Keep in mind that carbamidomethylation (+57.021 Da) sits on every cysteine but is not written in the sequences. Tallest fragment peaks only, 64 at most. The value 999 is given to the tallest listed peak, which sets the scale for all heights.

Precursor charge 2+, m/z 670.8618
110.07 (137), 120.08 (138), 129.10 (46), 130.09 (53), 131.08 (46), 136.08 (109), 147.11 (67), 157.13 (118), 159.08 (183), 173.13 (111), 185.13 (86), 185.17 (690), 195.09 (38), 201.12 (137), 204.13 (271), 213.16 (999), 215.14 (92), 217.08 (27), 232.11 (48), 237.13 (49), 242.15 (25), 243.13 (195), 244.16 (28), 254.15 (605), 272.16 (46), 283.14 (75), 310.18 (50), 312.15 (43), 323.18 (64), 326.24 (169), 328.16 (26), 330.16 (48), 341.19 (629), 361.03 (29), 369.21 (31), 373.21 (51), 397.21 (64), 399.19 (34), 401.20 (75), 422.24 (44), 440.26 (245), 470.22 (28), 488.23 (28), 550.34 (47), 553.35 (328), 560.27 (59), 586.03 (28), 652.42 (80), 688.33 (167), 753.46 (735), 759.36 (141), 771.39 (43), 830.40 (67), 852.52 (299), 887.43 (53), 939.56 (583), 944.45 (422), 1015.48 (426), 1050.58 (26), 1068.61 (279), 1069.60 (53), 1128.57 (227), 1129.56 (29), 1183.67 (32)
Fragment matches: y1 = 147.11 | y2 = 310.18 | y3 = 397.21 | y4 = 560.27 | y6 = 688.33 | y7 = 759.36 | y8 = 830.40 | y9 = 887.43 | y10 = 944.45 | y11 = 1015.48 | y12 = 1128.57 | b2 = 213.16 | b3 = 326.24 | y1-H2O = 129.10 | y1-NH3 = 130.09 | a2 = 185.17 | int(IAG) = 242.15 | Y immonium = 136.08
Peptide candidates:
1. IVIAGGAAGAYSYK (99%)
PTMs: none
Formula: C62H97N15O18
Precursor mass error: -3.4 ppm
Protein's organism: Nitrososphaera viennensis
Measured neutral mass: 1339.709 Da

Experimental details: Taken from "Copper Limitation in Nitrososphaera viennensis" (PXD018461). Species: Nitrososphaera viennensis EN76. Experimental condition: strain: EN76; material: cells; treatment: copper limitation (TETA chelator); time: 13 days; extract: TRIzol protein extract. Digestion was done with trypsin. Mass spectrometer used: Q Exactive Plus. The software merged each recognised isotope cluster into one peak at charge 1.